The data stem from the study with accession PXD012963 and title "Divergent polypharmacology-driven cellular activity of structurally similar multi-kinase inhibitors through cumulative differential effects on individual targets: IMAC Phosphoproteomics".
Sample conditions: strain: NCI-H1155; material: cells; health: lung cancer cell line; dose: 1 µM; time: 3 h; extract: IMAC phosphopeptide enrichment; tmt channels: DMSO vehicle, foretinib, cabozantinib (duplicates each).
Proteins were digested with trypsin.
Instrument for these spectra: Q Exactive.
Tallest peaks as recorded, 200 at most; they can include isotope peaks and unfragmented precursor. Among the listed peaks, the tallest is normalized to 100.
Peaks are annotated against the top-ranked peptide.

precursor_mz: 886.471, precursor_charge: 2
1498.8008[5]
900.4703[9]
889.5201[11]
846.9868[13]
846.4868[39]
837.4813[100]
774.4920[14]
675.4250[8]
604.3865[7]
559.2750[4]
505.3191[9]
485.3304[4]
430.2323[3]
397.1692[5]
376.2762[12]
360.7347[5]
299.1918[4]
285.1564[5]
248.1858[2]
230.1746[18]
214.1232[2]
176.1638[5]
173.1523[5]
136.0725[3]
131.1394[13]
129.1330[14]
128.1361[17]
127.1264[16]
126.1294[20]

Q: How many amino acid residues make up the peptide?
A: Length: 11 residues.

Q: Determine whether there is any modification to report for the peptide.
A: Yes, it has a TMT 6/10/11-plex tag on the N-terminus, phosphorylation on S1 and a TMT 6/10/11-plex tag on K11.

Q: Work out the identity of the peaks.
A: 837.4813 -> parent-H3PO4++, 126.1294 -> reporter ion, 128.1361 -> reporter ion, 127.1264 -> reporter ion, 774.4920 -> y5, 129.1330 -> reporter ion, 131.1394 -> reporter ion, 376.2762 -> y1, 889.5201 -> y6, 505.3191 -> y2, 900.4703 -> b6-H3PO4, 675.4250 -> y4, 604.3865 -> y3, 397.1692 -> b1, 559.2750 -> b3-H3PO4, 430.2323 -> b2-H3PO4

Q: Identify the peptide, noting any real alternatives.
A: [TMT6plex]-S[Phospho]MELIDVAVEK[TMT6plex] - 99%